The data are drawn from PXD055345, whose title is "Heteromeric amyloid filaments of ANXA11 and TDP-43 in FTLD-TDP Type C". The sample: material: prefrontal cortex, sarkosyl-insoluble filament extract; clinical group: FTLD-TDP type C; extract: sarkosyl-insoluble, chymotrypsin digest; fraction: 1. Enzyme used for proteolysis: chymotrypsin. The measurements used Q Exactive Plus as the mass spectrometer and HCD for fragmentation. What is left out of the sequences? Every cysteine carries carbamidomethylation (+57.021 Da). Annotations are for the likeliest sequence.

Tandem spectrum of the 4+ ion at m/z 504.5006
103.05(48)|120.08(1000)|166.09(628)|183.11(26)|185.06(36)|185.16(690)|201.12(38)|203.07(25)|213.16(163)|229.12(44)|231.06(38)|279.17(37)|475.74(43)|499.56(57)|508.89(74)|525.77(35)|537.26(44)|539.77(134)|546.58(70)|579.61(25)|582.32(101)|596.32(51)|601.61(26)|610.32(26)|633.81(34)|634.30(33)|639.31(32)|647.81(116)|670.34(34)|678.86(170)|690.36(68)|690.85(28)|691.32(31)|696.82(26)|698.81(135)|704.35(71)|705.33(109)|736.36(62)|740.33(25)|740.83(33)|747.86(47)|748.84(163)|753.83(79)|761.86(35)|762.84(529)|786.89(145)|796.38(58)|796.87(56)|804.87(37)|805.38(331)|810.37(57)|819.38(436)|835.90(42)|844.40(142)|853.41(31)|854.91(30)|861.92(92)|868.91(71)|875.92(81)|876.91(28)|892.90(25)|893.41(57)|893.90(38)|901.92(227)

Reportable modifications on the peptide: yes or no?
Yes, modified as follows: deamidation on N6.

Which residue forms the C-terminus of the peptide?
Phenylalanine, written F.

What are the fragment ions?
120.08 imm F
166.09 y1
185.16 a2
201.12 internal-LD-CO
203.07 internal-DD-CO
213.16 b2
229.12 internal-LD
231.06 internal-DD
279.17 y2
579.61 b14^3
601.61 y14^3
610.32 y9^2
639.31 y15^3
670.34 y10-NH3^2
678.86 y10^2
736.36 y11^2
786.89 y12^2
804.87 b13^2
835.90 y13-NH3^2
844.40 y13^2
868.91 b14^2
892.90 y14-H2O^2
893.41 y14-NH3^2
901.92 y14^2

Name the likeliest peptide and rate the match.
#1 VLDDTN[Deamidated]HERERLEQLF (prob. 98%)

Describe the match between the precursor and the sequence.
The theoretical value, m/z 504.5012, yields a relative error of -1.1 ppm.

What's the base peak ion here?
Ion imm F is the peak at m/z 120.08: the immonium ion of phenylalanine.

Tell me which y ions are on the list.
y1, y2, y9, y10, y11, y12, y13, y14 and y15.

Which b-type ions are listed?
b2, b13 and b14.